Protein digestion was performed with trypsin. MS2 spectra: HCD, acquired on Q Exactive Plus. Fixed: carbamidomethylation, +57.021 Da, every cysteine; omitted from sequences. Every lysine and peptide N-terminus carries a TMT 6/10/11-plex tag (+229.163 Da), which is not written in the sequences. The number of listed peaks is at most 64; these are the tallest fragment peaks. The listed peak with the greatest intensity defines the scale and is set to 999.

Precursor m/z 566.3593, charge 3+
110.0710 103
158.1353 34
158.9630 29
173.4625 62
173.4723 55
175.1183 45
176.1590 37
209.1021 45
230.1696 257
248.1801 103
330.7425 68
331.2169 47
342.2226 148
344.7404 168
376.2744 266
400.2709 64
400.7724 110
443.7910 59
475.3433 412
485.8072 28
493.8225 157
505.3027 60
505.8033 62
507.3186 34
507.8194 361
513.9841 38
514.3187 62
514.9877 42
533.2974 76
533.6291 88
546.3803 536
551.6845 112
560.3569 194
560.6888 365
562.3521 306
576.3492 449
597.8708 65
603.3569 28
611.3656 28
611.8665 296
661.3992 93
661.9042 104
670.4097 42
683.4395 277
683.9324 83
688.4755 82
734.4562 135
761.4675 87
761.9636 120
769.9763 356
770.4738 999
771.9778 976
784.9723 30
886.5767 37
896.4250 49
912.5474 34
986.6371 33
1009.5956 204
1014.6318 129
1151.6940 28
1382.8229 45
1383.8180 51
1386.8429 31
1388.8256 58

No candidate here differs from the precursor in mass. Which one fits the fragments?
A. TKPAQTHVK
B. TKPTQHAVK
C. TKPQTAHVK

Choose B, TKPTQHAVK. Counting the matched b and y ions gives 11 for A, 20 for B and 15 for C.

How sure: secure
Peak assignments: 376.2744 y1 | 475.3433 y2 | 546.3803 y3 | 683.4395 y4 | 342.2226 y4++ | 912.5474 y6 | 1009.5956 y7 | 505.3027 y7++ | 683.9324 y8++ | 331.2169 b1 | 688.4755 b2 | 344.7404 b2++ | 886.5767 b4 | 443.7910 b4++ | 1014.6318 b5 | 507.8194 b5++ | 1151.6940 b6 | 576.3492 b6++ | 611.8665 b7++ | 661.3992 b8++ | 603.3569 b7-NH3++ | 986.6371 a5 | 560.3569 prec-H2O+++ | 560.6888 prec-NH3+++ | 209.1021 int(HA) | 110.0710 H immonium | 230.1696 whole tag | 505.8033 y7++ 13C | 661.9042 b8++ 13C